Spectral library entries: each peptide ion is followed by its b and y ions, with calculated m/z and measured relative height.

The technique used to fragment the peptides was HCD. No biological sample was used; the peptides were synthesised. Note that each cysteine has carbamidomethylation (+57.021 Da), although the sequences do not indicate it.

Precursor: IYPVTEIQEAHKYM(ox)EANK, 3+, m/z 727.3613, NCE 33
{1364.626, 60} = y11
{1236.568, 70} = y10
{1107.525, 70} = y9
{1036.488, 100} = y8
{952.465, 700} = y16^2
{903.938, 270} = y15^2
{899.429, 110} = y7
{854.404, 1000} = y14^2
{803.880, 150} = y13^2
{771.334, 150} = y6
{739.359, 190} = y12^2
{682.817, 70} = y11^2
{618.788, 20} = y10^2
{608.271, 60} = y5
{554.266, 40} = y9^2
{518.748, 20} = y8^2
{461.235, 50} = y4
{374.207, 20} = b3
{332.193, 100} = y3
{277.155, 250} = b2
{261.156, 120} = y2
{147.113, 70} = y1

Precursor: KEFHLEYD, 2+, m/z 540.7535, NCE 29
{952.405, 70} = y7
{947.462, 60} = b7
{823.362, 80} = y6
{784.399, 630} = b6
{676.294, 110} = y5
{655.356, 280} = b5
{542.272, 410} = b4
{539.235, 40} = y4
{474.235, 480} = b7^2
{426.151, 50} = y3
{405.213, 60} = b3
{392.703, 690} = b6^2
{328.182, 80} = b5^2
{297.108, 1000} = y2
{271.640, 40} = b4^2
{258.145, 30} = b2
{134.045, 250} = y1

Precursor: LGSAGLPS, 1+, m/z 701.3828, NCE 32
{596.340, 20} = b7
{499.287, 350} = b6
{386.203, 910} = b5
{373.208, 20} = y4
{329.182, 120} = b4
{316.187, 100} = y3
{258.145, 90} = b3
{203.103, 1000} = y2
{171.113, 80} = b2

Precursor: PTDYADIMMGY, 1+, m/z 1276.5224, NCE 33
{907.387, 50} = b8
{776.346, 150} = b7
{663.262, 1000} = b6
{548.235, 250} = b5
{477.198, 230} = b4
{370.143, 20} = y3
{314.135, 540} = b3
{239.103, 20} = y2
{199.108, 90} = b2

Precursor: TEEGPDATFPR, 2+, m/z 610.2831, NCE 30
{1118.511, 30} = y10
{989.469, 960} = y9
{860.426, 1000} = y8
{803.405, 520} = y7
{706.352, 100} = y6
{700.278, 10} = b7
{591.325, 320} = y5
{520.288, 310} = y4
{495.238, 40} = y9^2
{430.717, 70} = y8^2
{419.240, 200} = y3
{417.162, 60} = b4
{402.206, 260} = y7^2
{360.140, 150} = b3
{272.172, 270} = y2
{231.098, 930} = b2
{175.119, 30} = y1

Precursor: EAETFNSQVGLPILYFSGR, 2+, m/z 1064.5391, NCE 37
{1697.901, 50} = y15
{1550.833, 170} = y14
{1436.790, 170} = y13
{1349.758, 140} = y12
{1221.699, 380} = y11
{1122.631, 860} = y10
{1065.609, 120} = y9
{952.525, 1000} = y8
{855.472, 30} = y7
{779.321, 20} = b7
{742.388, 220} = y6
{692.289, 10} = b6
{629.304, 270} = y5
{578.246, 50} = b5
{466.241, 320} = y4
{431.177, 80} = b4
{330.130, 130} = b3
{319.172, 180} = y3
{232.140, 80} = y2
{201.087, 130} = b2
{175.119, 140} = y1

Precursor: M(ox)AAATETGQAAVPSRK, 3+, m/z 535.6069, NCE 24
{1019.446, 50} = b11
{948.409, 30} = b10
{913.521, 10} = y9
{877.372, 30} = b9
{729.389, 210} = y15^2
{728.441, 110} = y7
{693.870, 1000} = y14^2
{692.292, 30} = b7
{658.352, 820} = y13^2
{657.404, 160} = y6
{622.833, 410} = y12^2
{591.244, 30} = b6
{586.367, 140} = y5
{572.309, 180} = y11^2
{507.788, 120} = y10^2
{487.299, 490} = y4
{462.202, 20} = b5
{457.264, 50} = y9^2
{428.754, 30} = y8^2
{364.724, 50} = y7^2
{361.154, 80} = b4
{329.206, 40} = y6^2
{293.687, 20} = y5^2
{290.117, 190} = b3
{244.153, 40} = y4^2
{219.080, 380} = b2

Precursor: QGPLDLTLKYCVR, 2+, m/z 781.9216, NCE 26
{1167.619, 333} = y9
{1052.592, 667} = y8
{939.508, 556} = y7
{838.467, 444} = b8
{725.383, 556} = b7
{717.892, 333} = y12^2
{689.382, 1000} = y11^2
{597.281, 444} = y4
{584.313, 111} = y9^2
{526.800, 333} = y8^2
{511.251, 111} = b5
{434.218, 222} = y3
{175.119, 111} = y1